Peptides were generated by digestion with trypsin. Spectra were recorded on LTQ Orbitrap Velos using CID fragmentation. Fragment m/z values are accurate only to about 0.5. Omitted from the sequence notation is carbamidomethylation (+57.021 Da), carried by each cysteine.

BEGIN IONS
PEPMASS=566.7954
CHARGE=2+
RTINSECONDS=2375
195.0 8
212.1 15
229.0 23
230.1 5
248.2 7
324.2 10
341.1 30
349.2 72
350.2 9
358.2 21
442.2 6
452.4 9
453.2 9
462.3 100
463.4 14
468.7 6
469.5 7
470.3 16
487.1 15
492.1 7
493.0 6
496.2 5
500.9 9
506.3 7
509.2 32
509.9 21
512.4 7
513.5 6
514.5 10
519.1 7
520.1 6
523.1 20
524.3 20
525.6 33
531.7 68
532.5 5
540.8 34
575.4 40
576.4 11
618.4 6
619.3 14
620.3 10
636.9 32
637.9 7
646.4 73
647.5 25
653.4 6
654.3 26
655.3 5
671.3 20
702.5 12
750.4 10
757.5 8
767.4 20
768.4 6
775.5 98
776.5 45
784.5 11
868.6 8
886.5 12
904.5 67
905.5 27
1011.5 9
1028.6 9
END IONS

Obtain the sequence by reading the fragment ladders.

The 2+ precursor at m/z 566.7954 corresponds to a neutral mass of 1131.576 Da.

y ions: C-terminus first, starting mass water plus a proton (19.018):
y2 248.2: +229.2 = a gap, perhaps D + N, or K/Q + T
y3 349.2: +101.0 = T
y4 462.3: +113.1 = L/I
y5 575.4: +113.1 = L/I
y6 646.4: +71.0 = A
y7 775.5: +129.1 = E
y8 904.5: +129.0 = E
Subtracting the last y ion from MH+: 228.1 = a gap, perhaps D + L/I, or E + V, or M + P, or N + N

b ladder from the N-terminus, baseline proton = 1.007:
b2 229.0: +228.0 = a gap, perhaps D + L/I, or E + V, or M + P, or N + N
b3 358.2: +129.2 = E
b4 487.1: +128.9 = E
b6 671.3: +184.2 = a gap, perhaps A + L/I, or P + S
b7 784.5: +113.2 = L/I
(MH+ - H2O) less the final b ion: 330.1 = a gap (residues unknown)

Together the steps give {228.0}EEALLT{229.2}, with each open stretch written as its mass. L stands for leucine or isoleucine, which have the same mass.

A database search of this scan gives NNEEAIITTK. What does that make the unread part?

228.0 = NN (calculated 228.086)
229.2 = TK (calculated 229.143)
The peptide's calculated mass is 1131.577 Da.

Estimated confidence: 99%
Peak assignments:
248.2 → y2
349.2 → y3
462.3 → y4
575.4 → y5
646.4 → y6
324.2 → y6++
775.5 → y7
904.5 → y8
229.0 → b2
358.2 → b3
487.1 → b4
671.3 → b6
784.5 → b7
757.5 → y7-H2O
886.5 → y8-H2O
500.9 → y9-H2O++
212.1 → b2-NH3
341.1 → b3-NH3
470.3 → b4-NH3
653.4 → b6-H2O
654.3 → b6-NH3
767.4 → b7-NH3
350.2 → y3 M+1
463.4 → y4 M+1
576.4 → y5 M+1
647.5 → y6 M+1
655.3 → b6-NH3 M+1
768.4 → b7-NH3 M+1
776.5 → y7 M+1
905.5 → y8 M+1